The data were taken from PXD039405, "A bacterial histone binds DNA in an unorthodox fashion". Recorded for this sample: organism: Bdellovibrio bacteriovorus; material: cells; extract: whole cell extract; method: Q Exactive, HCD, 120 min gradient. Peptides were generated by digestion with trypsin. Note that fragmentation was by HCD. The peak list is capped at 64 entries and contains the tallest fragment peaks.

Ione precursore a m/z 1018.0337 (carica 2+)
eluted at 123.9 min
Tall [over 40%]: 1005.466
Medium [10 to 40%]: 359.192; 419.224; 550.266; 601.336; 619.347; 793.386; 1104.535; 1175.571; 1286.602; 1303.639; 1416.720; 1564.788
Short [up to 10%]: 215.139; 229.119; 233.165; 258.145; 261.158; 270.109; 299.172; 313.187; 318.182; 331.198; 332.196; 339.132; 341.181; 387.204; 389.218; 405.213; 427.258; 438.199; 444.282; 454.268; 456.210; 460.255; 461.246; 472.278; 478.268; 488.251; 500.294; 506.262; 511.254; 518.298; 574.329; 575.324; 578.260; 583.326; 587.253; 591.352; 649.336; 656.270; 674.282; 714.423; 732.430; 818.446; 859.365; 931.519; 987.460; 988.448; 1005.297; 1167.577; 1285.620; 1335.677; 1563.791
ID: LTSGLFIQAVPDGSVMSANK
Conf.: high, 99%
Other possibilities: n/a
Mods: none | Calculated mass: 2034.0456 Da | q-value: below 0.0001 | From protein: Chemotaxis protein MotB (B9G79_03135, A0A1Z3N583) | Observed mass: 2034.053 Da | Stretches of unproven order: L1-T2, S3-G4, P11-D12, G13-S14, N19-K20
Fragment matches: b2 at 215.14, internal SGL at 258.15, y2 at 261.16, internal PDG at 270.11, internal QAV at 299.17, internal IQA at 313.19, internal GLF at 318.18, a4 at 331.20, y3 at 332.20, b4-H2O at 341.18, b4 at 359.19, internal FIQ at 389.22, internal SGLF at 405.21, y4 at 419.22, a5 at 444.28, b5-H2O at 454.27, internal PDGSV at 456.21, internal FIQA at 460.26, b5 at 472.28, y5 at 550.27, internal PDGSVM at 587.25, a6 at 591.35, b6-H2O at 601.34, b6 at 619.35, y6 at 649.34, b7-H2O at 714.42, b7 at 732.43, y8 at 793.39, b9 at 931.52, y10-H2O at 987.46, y10-NH3 at 988.45, y10 at 1005.47, y11 at 1104.54, y12 at 1175.57, y13-H2O at 1285.62, y13-NH3 at 1286.60, y13 at 1303.64, y14 at 1416.72, y15 at 1563.79, y15 isotope at 1564.79